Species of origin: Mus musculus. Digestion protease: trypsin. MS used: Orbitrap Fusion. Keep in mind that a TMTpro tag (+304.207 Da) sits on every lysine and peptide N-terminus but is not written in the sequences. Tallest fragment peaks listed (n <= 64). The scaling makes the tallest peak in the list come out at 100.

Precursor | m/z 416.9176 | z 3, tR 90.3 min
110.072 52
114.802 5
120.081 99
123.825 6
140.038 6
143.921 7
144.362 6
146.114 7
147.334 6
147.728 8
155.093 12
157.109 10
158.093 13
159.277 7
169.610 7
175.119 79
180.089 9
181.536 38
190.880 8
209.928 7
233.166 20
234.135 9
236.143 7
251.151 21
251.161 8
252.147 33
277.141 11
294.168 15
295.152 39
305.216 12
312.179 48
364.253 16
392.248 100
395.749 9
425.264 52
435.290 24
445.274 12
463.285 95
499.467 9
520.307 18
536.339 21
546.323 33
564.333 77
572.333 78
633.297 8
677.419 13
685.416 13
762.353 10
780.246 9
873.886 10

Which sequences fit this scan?
SATLFIHR [99%]

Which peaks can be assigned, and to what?
| m/z | ion |
|---|---|
| 110.072 | immonium H |
| 120.081 | immonium F |
| 157.109 | y1-18 |
| 158.093 | y1-17 |
| 175.119 | y1 |
| 251.151 | int IH |
| 294.168 | y2-18 |
| 295.152 | y2-17 |
| 305.216 | intact tag |
| 312.179 | y2 |
| 364.253 | a1 |
| 392.248 | b1 |
| 425.264 | y3 |
| 435.290 | a2 |
| 445.274 | b2-18 |
| 463.285 | b2 |
| 536.339 | a3 |
| 546.323 | b3-18 |
| 564.333 | b3 |
| 572.333 | y4 |
| 677.419 | b4 |
| 685.416 | y5 |